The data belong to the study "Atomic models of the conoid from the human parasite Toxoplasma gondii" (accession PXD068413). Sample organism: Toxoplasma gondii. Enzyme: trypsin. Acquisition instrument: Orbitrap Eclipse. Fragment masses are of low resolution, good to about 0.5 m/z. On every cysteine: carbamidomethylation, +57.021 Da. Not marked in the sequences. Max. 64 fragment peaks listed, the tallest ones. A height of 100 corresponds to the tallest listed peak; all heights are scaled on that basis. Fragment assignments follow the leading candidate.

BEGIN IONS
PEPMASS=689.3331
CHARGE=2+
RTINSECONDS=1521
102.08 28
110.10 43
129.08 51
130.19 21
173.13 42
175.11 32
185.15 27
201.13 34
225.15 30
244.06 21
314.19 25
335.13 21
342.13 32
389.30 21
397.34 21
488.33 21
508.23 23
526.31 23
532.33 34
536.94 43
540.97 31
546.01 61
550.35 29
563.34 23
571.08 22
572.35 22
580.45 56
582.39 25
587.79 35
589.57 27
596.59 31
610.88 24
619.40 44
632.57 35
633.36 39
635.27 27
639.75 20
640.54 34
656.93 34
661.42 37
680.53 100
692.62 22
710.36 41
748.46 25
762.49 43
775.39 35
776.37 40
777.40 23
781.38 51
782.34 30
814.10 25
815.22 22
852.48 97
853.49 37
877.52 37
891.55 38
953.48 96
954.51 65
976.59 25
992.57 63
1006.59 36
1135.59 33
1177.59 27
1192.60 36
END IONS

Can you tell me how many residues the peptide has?
Length: 12 residues.

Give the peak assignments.
175.11  y_1 +R
335.13  y_2 +C
563.34  y_4 +VE
710.36  y_5 +F
781.38  y_6 +A
852.48  y_7 +A
953.48  y_8 +T
546.01  y_9++ +H
1177.59  y_10 +S
589.57  y_10++
201.13  b_2 +SL
526.31  b_5 +SHT
508.23  b_5-H2O
173.13  a_2
397.34  a_4
680.53  precursor-H2O++
110.10  immonium H
782.34  y_6 isotope
853.49  y_7 isotope
954.51  y_8 isotope

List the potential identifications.
SLSHTAAFVECR
Posterior probability: 0.99